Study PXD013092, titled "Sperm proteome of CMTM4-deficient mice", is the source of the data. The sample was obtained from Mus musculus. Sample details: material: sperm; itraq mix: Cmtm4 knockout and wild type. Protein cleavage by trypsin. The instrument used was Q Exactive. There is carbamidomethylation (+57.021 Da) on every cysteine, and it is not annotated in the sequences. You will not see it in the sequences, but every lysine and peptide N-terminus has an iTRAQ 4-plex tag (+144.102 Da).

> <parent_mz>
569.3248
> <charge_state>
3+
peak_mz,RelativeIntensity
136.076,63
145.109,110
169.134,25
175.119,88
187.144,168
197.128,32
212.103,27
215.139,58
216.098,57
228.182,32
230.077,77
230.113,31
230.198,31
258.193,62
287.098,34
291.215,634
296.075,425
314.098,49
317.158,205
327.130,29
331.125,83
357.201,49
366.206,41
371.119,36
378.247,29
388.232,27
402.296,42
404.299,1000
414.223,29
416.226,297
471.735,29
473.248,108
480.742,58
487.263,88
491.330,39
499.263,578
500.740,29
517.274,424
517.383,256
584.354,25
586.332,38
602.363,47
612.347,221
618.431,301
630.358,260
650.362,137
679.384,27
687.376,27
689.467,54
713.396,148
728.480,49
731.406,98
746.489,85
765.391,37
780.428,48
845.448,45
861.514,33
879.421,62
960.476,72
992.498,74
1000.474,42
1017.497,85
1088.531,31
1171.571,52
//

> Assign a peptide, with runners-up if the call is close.
1) GDVTITNDGATILK | 99%

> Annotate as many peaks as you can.
404.299 y2+ | 291.215 y1+ | 499.263 b4-H2O+ | 517.274 b4+ | 618.431 y4+ | 416.226 b3+ | 630.358 b5+ | 517.383 y3+ | 612.347 b5-H2O+ | 317.158 b2+ | 187.144 int. TI-CO | 713.396 b6-H2O+ | 145.109 cleaved tag | 731.406 b6+ | 746.489 y6+ | 1017.497 b9+ | 331.125 int. TND | 230.077 int. ND | 960.476 b8+ | 215.139 int. TI | 216.098 int. TN | 689.467 y5+ | 1171.571 b11-H2O+ | 728.480 y6-H2O+ | 602.363 a5+ | 845.448 b7+ | 1000.474 b9-NH3+ | 287.098 int. NDG | 861.514 y7+ | 197.128 int. TI-H2O | 230.113 int. GAT | 1088.531 b10+ | 212.103 int. GAT-H2O | 388.232 a3+